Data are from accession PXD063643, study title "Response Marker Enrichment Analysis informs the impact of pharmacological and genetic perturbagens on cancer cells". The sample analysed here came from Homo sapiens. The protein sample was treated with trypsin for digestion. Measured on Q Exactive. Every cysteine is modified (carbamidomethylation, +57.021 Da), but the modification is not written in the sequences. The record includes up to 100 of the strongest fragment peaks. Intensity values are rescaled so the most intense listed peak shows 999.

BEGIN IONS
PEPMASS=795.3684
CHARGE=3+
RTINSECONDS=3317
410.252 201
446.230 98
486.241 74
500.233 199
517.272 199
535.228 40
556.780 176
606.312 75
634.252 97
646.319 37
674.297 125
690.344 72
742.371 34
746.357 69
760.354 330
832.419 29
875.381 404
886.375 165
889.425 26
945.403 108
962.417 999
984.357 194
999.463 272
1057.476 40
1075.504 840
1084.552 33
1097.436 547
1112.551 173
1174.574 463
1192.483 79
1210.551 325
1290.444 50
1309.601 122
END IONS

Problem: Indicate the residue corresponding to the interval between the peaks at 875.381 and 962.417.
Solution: Taking the difference yields 87.036, in agreement with serine (S), residue mass 87.032.

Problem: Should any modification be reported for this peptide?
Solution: Yes, it is modified: phosphorylation on T4 and phosphorylation on S6.

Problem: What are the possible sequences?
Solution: GRLT[Phospho]PS[Phospho]PDIIVLSDNEASSPR 0.99

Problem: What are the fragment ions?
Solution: 410.252 b4-98 | 446.230 y4 | 500.233 b9-98^2+ | 517.272 y5 | 556.780 b10-98^2+ | 606.312 b11-98^2+ | 646.319 y6 | 674.297 b6-98 | 746.357 b13-18^2+ | 760.354 y7 | 875.381 y8 | 886.375 b8-98 | 945.403 y9-17 | 962.417 y9 | 984.357 b8 | 999.463 b9-98 | 1057.476 y10-18 | 1075.504 y10 | 1097.436 b9 | 1112.551 b10-98 | 1174.574 y11 | 1210.551 b10 | 1309.601 b11

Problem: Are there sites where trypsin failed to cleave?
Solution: The number of missed sites is 1: after R2.

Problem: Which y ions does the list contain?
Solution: y4, y5, y6, y7, y8, y9, y10 and y11.

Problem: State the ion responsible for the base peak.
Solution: Assignment for m/z 962.417: y9, i.e. the last 9 residues (SDNEASSPR), charge 1+.

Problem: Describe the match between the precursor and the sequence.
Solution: By calculation the m/z is 795.3680, which means an error of +0.5 ppm.